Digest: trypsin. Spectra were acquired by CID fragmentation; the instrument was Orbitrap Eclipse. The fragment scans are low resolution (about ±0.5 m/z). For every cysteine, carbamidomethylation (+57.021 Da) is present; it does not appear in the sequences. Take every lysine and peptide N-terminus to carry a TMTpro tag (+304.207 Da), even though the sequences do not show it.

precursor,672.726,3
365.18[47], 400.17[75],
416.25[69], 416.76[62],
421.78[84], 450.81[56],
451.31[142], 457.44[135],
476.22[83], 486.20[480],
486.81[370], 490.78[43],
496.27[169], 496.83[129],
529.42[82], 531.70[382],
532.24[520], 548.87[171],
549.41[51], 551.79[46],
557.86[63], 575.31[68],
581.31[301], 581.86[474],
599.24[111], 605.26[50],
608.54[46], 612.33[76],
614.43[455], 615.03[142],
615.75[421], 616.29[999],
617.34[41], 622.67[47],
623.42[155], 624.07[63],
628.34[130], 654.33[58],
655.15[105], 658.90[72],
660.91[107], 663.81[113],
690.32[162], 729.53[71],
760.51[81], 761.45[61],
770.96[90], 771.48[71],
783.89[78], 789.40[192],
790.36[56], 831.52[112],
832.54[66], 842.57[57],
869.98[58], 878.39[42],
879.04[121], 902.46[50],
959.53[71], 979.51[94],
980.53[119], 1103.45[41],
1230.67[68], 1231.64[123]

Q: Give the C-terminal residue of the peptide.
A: R, arginine.

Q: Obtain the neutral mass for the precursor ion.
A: Mass (neutral) 2015.156 Da, computed as (m/z − 1.00728) × 3.

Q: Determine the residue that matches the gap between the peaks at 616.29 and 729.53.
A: The observed gap, 113.24, agrees with the residue mass of leucine or isoleucine (L/I), 113.08.

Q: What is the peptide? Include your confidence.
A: VLVLLAGSGIVDVDADR
Certainty: confident
Other possibilities: n/a

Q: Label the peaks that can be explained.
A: 421.78 is b5++ | 457.44 is b6++ | 476.22 is y4+ | 529.42 is b8++ | 548.87 is b9-H2O++ | 557.86 is b9++ | 575.31 is y5+ | 614.43 is b10++ | 616.29 is b3+ | 617.34 is b3+ isotope | 655.15 is b11-H2O++ | 663.81 is b11++ | 690.32 is y6+ | 729.53 is b4+ | 770.96 is b13++ | 789.40 is y7+ | 790.36 is y7+ isotope | 842.57 is b5+ | 902.46 is y8+ | 959.53 is y9+ | 1103.45 is y11+